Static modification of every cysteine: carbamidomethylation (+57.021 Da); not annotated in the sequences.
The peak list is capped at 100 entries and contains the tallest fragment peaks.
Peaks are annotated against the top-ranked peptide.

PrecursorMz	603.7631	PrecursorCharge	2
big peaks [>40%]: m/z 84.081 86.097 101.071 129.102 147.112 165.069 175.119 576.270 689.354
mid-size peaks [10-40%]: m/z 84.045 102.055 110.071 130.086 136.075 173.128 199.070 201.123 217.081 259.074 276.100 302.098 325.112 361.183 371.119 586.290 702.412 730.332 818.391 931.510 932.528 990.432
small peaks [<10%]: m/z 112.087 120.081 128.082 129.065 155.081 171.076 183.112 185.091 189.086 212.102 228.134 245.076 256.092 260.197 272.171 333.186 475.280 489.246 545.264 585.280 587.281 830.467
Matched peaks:
84.045 → imm(E-H2O)
86.097 → imm(L/I)
101.071 → imm(Q)
102.055 → a1
112.087 → imm(R-NH3)
173.128 → LS-CO internal
175.119 → y1
183.112 → LS-H2O internal
189.086 → a2
199.070 → b2-H2O
201.123 → LS internal
217.081 → b2
245.076 → DE internal
256.092 → b3-H2O
302.098 → GDE internal
361.183 → y3
371.119 → b4-H2O
489.246 → y4
576.270 → y5
689.354 → y6
818.391 → y7
990.432 → y9
Top hit: ESGDELSQADR, 99%
Calculated monoisotopic mass: 1205.5160 Da; Species: Mus musculus; Observed mass: 1205.512 Da

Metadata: organism=Mus musculus. Conditions of this sample: treatment: proximity labeling with Lamp1 bait. The proteins underwent trypsin digestion. The instrument in this experiment was Q Exactive; ions were fragmented by HCD.